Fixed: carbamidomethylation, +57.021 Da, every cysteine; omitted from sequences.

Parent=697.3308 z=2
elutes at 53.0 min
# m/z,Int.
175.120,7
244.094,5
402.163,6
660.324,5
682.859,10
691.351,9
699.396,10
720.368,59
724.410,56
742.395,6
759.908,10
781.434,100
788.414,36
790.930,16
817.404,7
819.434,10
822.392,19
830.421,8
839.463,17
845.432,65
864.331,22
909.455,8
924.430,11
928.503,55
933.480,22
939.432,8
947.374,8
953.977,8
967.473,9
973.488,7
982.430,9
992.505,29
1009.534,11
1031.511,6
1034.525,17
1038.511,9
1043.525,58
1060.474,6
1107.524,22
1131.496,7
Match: GTQDFGPAQM[Oxidation]AVR [99%]
PTMs: oxidation on M10
Chemical formula: C58H92N18O20S
Explained intensity: 56%
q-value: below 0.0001
Neutral mass: 1392.647 Da
Residues whose order the peaks leave open: G1-Q3, A8-V12
Ions assigned:
175.120,y1
691.351,y6
788.414,y7
845.432,y8
992.505,y9
1107.524,y10
402.163,b4
724.410,y7-CH4SO
781.434,y8-CH4SO
928.503,y9-CH4SO
1043.525,y10-CH4SO

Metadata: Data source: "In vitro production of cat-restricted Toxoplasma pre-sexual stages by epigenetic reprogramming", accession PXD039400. The study covers Homo sapiens and Toxoplasma gondii RH. The study tests whether the transcription factors AP2XII-1 and AP2XI-2 repress merozoite genes in Toxoplasma tachyzoites. Human fibroblasts were infected with an RH strain in which both factors carry auxin-inducible degrons. The cells were treated with indole-3-acetic acid for 24, 32 or 48 h or mock-treated, and whole-proteome changes were measured in three biological replicates per condition. Protein cleavage by trypsin. The instrument was Q Exactive HF.